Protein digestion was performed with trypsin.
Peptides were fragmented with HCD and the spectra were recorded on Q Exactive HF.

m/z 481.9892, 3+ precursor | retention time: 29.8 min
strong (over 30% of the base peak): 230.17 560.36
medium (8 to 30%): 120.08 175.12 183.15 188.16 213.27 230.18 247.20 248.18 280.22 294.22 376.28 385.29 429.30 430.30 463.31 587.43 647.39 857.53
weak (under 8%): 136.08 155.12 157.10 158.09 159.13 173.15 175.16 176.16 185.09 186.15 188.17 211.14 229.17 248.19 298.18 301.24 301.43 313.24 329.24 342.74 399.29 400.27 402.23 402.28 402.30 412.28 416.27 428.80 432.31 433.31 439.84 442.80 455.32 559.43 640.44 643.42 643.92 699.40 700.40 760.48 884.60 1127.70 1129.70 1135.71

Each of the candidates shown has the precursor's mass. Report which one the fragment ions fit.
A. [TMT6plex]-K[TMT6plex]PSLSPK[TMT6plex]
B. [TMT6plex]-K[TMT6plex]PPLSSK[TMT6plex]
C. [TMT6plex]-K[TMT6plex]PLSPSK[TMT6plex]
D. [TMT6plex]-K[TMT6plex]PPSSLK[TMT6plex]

C, i.e. [TMT6plex]-K[TMT6plex]PLSPSK[TMT6plex]. Series b and y, matched ions: 9 for A, 7 for B, 12 for C and 6 for D.

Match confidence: secure, 99%
Identified fragments:
- y1, 376.28
- y2, 463.31
- y3, 560.36
- y4, 647.39
- y5, 760.48
- y6, 857.53
- b1, 587.43
- b1++, 294.22
- b2++, 342.74
- b3++, 399.29
- b4, 884.60
- b4++, 442.80
- a1, 559.43
- PLS internal, 298.18
- whole tag, 230.17